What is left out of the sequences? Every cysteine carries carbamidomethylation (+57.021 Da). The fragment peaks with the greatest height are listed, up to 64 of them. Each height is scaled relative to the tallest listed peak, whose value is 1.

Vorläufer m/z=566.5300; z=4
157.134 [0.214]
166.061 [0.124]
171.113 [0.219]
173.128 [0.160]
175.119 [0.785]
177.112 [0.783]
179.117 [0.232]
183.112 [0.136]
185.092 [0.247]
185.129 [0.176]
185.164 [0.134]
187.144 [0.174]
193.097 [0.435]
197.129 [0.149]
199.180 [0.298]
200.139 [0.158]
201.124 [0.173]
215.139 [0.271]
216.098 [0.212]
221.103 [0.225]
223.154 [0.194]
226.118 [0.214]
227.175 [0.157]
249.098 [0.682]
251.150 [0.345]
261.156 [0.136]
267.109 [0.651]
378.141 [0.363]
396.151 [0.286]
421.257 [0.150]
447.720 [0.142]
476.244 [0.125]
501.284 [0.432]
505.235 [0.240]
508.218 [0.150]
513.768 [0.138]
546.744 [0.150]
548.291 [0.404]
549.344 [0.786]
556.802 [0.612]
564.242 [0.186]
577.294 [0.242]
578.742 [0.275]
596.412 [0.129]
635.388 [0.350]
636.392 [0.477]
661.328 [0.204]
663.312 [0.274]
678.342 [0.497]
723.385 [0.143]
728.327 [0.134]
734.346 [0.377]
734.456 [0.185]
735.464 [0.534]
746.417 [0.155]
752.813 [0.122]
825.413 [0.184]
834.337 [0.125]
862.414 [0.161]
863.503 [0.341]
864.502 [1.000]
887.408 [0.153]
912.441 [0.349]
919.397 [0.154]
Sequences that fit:
1. KAIIGLYNYAHEM[Oxidation]THGASDR, fairly high
Modified residues: oxidation on M13; Matched intensity: 13%; Cleavages seen: 7 of 19; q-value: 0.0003; From protein: Nck-associated protein 1 (NCKAP1, Q9Y2A7); Protein positions: 154-173; Protein's organism: Homo sapiens
Assignments:
175.12 → y1 +R
505.24 → y5
578.74 → y10(2+)
752.81 → y13(2+) +NYA
919.40 → y16(2+) +GLY
200.14 → b2 +KA
596.41 → b6
216.10 → y4-NH3(2+)
546.74 → y10-CH4SO(2+)
183.11 → b2-NH3

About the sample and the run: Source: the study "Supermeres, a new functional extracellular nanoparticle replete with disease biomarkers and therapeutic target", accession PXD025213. Taxon: Homo sapiens. The sample was digested using trypsin. Precursors were fragmented using HCD; instrument: Q Exactive Plus.